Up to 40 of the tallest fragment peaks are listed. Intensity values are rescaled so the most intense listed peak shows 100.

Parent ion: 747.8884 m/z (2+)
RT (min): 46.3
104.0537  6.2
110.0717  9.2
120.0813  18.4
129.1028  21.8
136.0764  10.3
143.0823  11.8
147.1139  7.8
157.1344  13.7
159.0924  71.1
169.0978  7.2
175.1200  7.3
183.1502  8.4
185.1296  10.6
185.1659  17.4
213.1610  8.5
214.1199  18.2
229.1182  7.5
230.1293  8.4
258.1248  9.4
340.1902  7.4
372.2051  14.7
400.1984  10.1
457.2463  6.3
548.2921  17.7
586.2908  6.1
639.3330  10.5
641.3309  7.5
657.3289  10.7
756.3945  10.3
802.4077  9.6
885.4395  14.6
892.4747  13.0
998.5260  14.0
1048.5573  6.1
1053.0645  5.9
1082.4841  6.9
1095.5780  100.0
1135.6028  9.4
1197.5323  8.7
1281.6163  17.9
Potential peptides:
1. AAAWPLEVAEYFK (prob. 99%)
Calculated monoisotopic mass: 1493.7555 Da; Precursor error: +4.5 ppm; Cleavages seen: 10 of 12; Protein match: Glutamate synthase large subunit archaeal subunit 1 (MMP0080, Q6M138); Neutral mass: 1493.762 Da
Peaks accounted for: 120.0813 F immonium; 129.1028 y1-18; 136.0764 Y immonium; 143.0823 b2; 147.1139 y1; 159.0924 W immonium; 214.1199 b3; 229.1182 int. EV; 230.1293 int. AW-28; 258.1248 int. AW; 340.1902 int. PLE; 372.2051 a4; 400.1984 b4; 457.2463 y3; 548.2921 y9^2+; 586.2908 y4; 641.3309 y10^2+; 657.3289 y5; 756.3945 y6; 885.4395 y7; 998.5260 y8; 1095.5780 y9

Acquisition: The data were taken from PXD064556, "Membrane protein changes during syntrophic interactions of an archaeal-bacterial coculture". The study's record names Nitratidesulfovibrio vulgaris str. Hildenborough and Methanococcus maripaludis S2. Proteolytic enzyme: trypsin. Acquisition: HCD on Orbitrap Exploris 480.